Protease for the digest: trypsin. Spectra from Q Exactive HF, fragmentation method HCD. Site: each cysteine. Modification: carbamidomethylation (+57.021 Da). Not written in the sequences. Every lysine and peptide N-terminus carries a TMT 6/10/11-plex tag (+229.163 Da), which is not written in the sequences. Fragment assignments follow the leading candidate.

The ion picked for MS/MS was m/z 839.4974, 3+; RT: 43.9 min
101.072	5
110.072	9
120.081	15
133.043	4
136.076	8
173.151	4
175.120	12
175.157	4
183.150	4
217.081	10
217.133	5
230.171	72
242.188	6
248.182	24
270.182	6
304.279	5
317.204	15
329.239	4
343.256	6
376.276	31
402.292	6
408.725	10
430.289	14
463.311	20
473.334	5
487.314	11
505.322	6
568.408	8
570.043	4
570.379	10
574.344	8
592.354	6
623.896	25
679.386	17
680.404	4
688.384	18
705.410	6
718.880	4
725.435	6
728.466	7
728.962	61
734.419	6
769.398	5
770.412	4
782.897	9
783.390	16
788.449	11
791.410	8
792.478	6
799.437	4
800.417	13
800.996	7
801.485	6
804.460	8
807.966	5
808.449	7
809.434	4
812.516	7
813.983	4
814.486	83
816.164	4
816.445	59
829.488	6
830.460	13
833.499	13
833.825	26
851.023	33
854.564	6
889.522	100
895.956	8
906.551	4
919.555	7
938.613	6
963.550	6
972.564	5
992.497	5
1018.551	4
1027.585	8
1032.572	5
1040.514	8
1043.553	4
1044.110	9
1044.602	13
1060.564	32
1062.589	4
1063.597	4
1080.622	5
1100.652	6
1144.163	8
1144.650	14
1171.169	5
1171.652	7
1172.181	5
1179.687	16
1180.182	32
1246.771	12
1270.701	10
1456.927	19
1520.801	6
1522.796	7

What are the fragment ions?
376.276: y1 +K, 463.311: y2 +S, 592.354: y3 +E, 679.386: y4 +S, 792.478: y5 +L, 889.522: y6 +P, 1246.771: y7 +K, 623.896: y7(2+), 1456.927: y9 +PI, 728.962: y9(2+), 851.023: y11(2+) +PF, 1044.110: y15(2+), 1100.652: y16(2+) +I, 317.204: b1 +S, 430.289: b2 +I, 487.314: b3 +G, 574.344: b4 +S, 688.384: b5 +N, 816.445: b6 +Q, 1060.564: b8 +PF, 1270.701: b10 +PI, 814.486: b11(2+) +K, 919.555: b13(2+) +PL, 1027.585: b15(2+) +SE, 906.551: y12-NH3(2+), 963.550: y13-NH3(2+), 1043.553: b8-NH3, 1062.589: b16-NH3(2+), 402.292: a2, 788.449: a6, 1032.572: a8, 833.499: p-H2O(3+), 833.825: p-NH3(3+), 217.081: int SE, 568.408: int PIK, 101.072: Q immonium, 120.081: F immonium, 230.171: whole tag

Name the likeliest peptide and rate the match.
- SIGSNQPFPIKPLSESK, 0.99

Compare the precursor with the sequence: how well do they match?
Theoretical m/z 839.4946; mass error +3.4 ppm.

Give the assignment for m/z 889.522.
Peak m/z 889.522 -> y6: the last 6 residues (PLSESK), charge 1+.